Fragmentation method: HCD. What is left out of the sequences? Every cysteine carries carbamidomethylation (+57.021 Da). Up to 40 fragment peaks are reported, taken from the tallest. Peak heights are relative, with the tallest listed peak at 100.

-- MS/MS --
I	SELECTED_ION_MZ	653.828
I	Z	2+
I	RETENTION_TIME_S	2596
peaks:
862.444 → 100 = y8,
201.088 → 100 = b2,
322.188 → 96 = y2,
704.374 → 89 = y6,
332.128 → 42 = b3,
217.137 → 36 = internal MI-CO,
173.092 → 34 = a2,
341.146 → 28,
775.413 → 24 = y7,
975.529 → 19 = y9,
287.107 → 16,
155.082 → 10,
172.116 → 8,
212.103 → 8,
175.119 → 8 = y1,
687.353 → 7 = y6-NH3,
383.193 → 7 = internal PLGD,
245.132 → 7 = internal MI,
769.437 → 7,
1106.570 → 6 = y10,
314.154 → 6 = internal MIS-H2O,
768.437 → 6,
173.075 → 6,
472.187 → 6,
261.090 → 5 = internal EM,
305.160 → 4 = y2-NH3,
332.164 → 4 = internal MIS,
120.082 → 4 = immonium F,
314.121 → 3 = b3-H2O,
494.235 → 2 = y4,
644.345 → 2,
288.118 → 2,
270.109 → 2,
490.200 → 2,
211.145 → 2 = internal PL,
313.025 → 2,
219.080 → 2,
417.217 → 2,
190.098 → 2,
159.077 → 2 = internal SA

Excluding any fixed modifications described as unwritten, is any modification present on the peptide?
No, there is none to report.

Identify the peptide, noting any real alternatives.
AEMISAPLGDFR
Estimated probability: 99%

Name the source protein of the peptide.
Cdc42 effector protein 4 (CDC42EP4, Q9H3Q1), residues 24 to 35.

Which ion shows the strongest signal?
m/z 862.444, ion y8, the last 8 residues (SAPLGDFR), charge 1+.

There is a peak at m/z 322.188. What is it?
The peak at m/z 322.188 comes from y2, that is, the last 2 residues (FR), charge 1+.

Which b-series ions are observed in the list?
b2 and b3.